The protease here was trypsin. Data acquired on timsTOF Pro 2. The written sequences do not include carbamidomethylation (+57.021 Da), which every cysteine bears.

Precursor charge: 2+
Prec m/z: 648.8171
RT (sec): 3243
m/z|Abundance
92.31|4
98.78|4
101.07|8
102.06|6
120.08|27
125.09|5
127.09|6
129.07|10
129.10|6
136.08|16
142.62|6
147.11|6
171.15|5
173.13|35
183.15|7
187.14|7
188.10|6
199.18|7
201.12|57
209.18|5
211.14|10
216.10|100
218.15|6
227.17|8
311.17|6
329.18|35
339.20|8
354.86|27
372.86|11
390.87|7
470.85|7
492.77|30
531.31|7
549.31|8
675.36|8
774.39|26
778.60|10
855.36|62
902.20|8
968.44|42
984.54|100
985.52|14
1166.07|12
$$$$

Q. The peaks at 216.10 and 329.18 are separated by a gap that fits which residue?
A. The peaks are 113.08 apart, matching leucine or isoleucine (L/I) with residue mass 113.08.

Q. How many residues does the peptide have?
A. 11 residues.

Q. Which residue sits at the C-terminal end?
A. Lysine, symbol K.

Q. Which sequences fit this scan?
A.
- TNILSQFCDAK (confidence 99%)

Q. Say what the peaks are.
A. 147.11 y1, 218.15 y2, 855.36 y7, 968.44 y8, 216.10 b2, 329.18 b3, 129.10 y1-H2O, 201.12 y2-NH3, 311.17 b3-H2O, 188.10 a2, 199.18 internal IL-CO, 227.17 internal IL, 101.07 immonium Q, 120.08 immonium F

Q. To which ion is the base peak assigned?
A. The signal at m/z 216.10 is annotated b2: the first 2 residues (TN), charge 1+.